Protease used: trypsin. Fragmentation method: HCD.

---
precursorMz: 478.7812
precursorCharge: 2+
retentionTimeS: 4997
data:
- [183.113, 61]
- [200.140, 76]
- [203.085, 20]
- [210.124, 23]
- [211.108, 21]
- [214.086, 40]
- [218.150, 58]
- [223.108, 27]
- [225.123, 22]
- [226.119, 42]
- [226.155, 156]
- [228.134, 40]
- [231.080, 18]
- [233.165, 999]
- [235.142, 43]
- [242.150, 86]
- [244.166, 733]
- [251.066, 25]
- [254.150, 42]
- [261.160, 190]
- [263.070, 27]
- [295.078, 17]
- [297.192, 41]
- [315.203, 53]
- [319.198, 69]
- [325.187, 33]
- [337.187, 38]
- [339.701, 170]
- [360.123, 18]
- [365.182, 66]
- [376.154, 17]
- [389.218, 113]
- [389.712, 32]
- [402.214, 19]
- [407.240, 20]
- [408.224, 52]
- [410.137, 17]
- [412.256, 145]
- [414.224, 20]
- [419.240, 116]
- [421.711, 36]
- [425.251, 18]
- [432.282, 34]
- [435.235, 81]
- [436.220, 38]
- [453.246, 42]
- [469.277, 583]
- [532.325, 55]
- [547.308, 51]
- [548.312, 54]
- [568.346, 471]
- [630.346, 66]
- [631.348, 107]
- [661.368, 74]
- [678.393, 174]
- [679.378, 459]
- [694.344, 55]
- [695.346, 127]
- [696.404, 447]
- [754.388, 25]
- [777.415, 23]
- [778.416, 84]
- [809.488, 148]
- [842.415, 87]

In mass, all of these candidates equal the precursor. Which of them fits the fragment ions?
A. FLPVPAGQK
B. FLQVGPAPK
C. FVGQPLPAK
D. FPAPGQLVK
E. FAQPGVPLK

Answer: B, FLQVGPAPK.

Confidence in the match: 99%
Explained peaks:
200.140,internal QV-CO
226.119,internal GPA
226.155,y2-H2O
228.134,internal QV
233.165,a2
235.142,y5++
242.150,internal LQ
244.166,y2
254.150,internal VGP
261.160,b2
297.192,y3-H2O
315.203,y3
325.187,internal VGPA
389.218,b3
412.256,y4
469.277,y5
568.346,y6
679.378,y7-NH3
696.404,y7
809.488,y8